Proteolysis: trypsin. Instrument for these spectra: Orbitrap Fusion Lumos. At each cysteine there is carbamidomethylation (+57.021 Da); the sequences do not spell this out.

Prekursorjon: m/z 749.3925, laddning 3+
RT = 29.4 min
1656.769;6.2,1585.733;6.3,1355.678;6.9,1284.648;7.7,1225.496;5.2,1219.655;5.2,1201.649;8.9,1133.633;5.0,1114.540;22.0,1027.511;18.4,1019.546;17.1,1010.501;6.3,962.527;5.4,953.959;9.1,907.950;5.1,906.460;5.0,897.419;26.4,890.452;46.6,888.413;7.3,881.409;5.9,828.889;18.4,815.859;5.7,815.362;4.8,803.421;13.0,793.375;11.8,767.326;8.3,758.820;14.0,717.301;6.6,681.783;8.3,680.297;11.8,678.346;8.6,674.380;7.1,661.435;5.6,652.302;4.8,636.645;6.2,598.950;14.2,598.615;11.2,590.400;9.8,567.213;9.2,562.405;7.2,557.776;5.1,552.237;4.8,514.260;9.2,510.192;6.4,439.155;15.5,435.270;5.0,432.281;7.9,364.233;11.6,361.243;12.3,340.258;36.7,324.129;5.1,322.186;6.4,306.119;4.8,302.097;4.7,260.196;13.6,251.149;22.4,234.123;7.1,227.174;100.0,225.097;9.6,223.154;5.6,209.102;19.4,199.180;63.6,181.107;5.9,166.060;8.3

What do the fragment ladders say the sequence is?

The neutral mass calculated from the precursor m/z 749.3925 and charge 3+ is 2245.156 Da.

y ladder (C-terminus first), start = water + proton (19.018):
y2 260.196: +241.178 = a gap consistent with K + L/I
y3 361.243: +101.047 = T
y4 432.281: +71.038 = A
y6 674.380: +242.099 = a gap consistent with N + Q
y7 803.421: +129.041 = E
y8 890.452: +87.031 = S
y9 1027.511: +137.059 = H
y10 1114.540: +87.029 = S
y12 1284.648: +170.108 = a gap consistent with A + V, or G + L/I
y13 1355.678: +71.030 = A
y15 1585.733: +230.055 = a mass that would fit D + D
y16 1656.769: +71.036 = A
The whole peptide (MH+) lies 589.39 above the last y ion, matching unidentified residues

b ladder, starting at 1.007 for a proton, read from the N-terminus:
b2 227.174: +226.167 = a mass that would fit L/I + L/I
b3 340.258: +113.084 = L/I
b5 590.400: +250.142 = a gap consistent with H + L/I
b6 661.435: +71.035 = A
b 962.527: +301.092 = a gap consistent with D + W
b 1019.546: +57.019 = G
b 1219.655: +200.109 = a gap consistent with L/I + S, or T + V

Joining the ladders at b 1019.546 and y 1114.540: 113.08 = L/I

Combined: (226.167 Da)L(250.142 Da)A(230.055 Da)AGLSHSE(242.099 Da)AT(241.178 Da). These steps give only the mass of each gap. Any L could be I.

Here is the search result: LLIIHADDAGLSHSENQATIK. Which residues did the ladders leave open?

226.167 = LL (calculated 226.168)
250.142 = IH (calculated 250.143)
230.055 = DD (calculated 230.054)
242.099 = NQ (calculated 242.102)
241.178 = IK (calculated 241.179)
Total: 2245.170 Da calculated, 2245.156 Da from the precursor.

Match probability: 99%
Assigned peaks: {"HA-CO internal": 181.107, "a2": 199.180, "HA internal": 209.102, "IH-CO internal": 223.154, "SH internal": 225.097, "b2": 227.174, "IH internal": 251.149, "y2": 260.196, "ADD internal": 302.097, "IHA internal": 322.186, "HAD internal": 324.129, "b3": 340.258, "y3": 361.243, "IIH internal": 364.233, "y4": 432.281, "IIHA internal": 435.270, "HADD internal": 439.155, "y9^2": 514.260, "y10^2": 557.776, "a5": 562.405, "b5": 590.400, "b6": 661.435, "y6": 674.380, "y13^2": 678.346, "y15^2": 793.375, "y7": 803.421, "y16^2": 828.889, "y17-H2O^2": 888.413, "y8": 890.452, "y17^2": 897.419, "b17^2": 907.950, "y18^2": 953.959, "b9": 962.527, "y19^2": 1010.501, "b10": 1019.546, "y9": 1027.511, "y10": 1114.540, "b12-H2O": 1201.649, "b12": 1219.655, "y12": 1284.648, "y13": 1355.678, "y15": 1585.733, "y16": 1656.769}